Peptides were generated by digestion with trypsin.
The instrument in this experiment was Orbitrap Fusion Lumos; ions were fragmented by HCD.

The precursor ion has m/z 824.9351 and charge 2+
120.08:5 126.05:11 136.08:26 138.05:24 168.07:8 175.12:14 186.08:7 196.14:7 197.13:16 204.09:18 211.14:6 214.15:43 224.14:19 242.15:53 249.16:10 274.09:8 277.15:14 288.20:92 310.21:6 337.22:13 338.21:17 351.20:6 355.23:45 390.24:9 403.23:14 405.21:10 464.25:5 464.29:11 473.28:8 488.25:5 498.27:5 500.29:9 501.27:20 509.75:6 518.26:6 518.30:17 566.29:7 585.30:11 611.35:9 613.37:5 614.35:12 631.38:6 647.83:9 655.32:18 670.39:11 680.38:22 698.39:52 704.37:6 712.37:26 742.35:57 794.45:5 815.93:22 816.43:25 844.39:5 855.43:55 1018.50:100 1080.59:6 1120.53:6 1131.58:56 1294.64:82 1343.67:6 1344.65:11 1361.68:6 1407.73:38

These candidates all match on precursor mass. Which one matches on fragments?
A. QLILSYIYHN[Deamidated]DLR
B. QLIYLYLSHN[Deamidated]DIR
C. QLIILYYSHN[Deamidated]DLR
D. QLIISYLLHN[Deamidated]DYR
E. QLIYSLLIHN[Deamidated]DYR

B, namely QLIYLYLSHN[Deamidated]DIR.

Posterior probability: 99%
Ions assigned: 1018.50 -> y8, 288.20 -> y2, 1294.64 -> y10, 742.35 -> y6, 1131.58 -> y9, 855.43 -> y7, 242.15 -> b2, 355.23 -> b3, 214.15 -> a2, 1407.73 -> y11, 136.08 -> imm. Y, 816.43 -> precursor-NH3++, 815.93 -> precursor-H2O++, 501.27 -> b4-NH3, 224.14 -> b2-H2O, 655.32 -> y5, 338.21 -> b3-NH3, 518.30 -> b4, 175.12 -> y1, 403.23 -> y3, 277.15 -> int(IY), 337.22 -> b3-H2O, 614.35 -> b5-NH3, 1344.65 -> b11-NH3, 249.16 -> int(IY-CO), 500.29 -> b4-H2O, 647.83 -> y10++, 390.24 -> int(LIY), 566.29 -> y9++, 704.37 -> y11++, 631.38 -> b5, 518.26 -> y4, 1361.68 -> b11, 509.75 -> y8++, 1343.67 -> b11-H2O, 613.37 -> b5-H2O, 794.45 -> b6